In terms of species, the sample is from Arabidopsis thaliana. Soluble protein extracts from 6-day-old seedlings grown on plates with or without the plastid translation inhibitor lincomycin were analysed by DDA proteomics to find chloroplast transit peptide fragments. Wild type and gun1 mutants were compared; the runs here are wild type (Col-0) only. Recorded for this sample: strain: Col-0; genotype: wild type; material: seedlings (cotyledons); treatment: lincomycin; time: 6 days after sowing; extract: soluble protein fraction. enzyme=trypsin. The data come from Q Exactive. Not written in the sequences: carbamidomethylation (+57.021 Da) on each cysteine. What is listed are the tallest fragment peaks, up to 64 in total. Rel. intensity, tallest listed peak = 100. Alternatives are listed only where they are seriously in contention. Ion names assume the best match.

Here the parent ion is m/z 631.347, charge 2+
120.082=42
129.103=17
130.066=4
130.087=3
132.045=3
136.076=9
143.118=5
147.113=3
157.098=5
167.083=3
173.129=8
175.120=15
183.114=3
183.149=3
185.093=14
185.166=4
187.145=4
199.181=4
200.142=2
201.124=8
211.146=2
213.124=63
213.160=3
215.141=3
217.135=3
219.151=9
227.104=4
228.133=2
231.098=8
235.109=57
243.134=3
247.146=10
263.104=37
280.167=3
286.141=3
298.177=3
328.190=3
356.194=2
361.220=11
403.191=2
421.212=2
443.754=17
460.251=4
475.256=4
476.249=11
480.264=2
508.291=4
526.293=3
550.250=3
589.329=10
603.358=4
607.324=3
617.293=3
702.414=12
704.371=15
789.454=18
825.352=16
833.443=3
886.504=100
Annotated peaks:
175.12	y1
361.22	y3
476.25	y4
589.33	y5
702.41	y6
789.45	y7
886.50	y8
443.75	y8(2+)
263.10	b2
235.11	a2
157.10	internal PS-CO
167.08	internal PS-H2O
173.13	internal SI-CO
183.11	internal SI-H2O
183.15	internal IP-CO
185.09	internal PS
201.12	internal SI
211.15	internal IP
280.17	internal IPS-H2O
298.18	internal IPS
328.19	internal LDV
526.29	internal PSILD
120.08	Imm-F
Sequence: DFIPSILDVSR
Match confidence: confident
Modified residues: none
Formula: C57H92N14O18
Calculated monoisotopic mass: 1260.6714 Da
Matched intensity: 62%
Bonds covered: 8 of 10
Precursor neutral mass: 1260.679 Da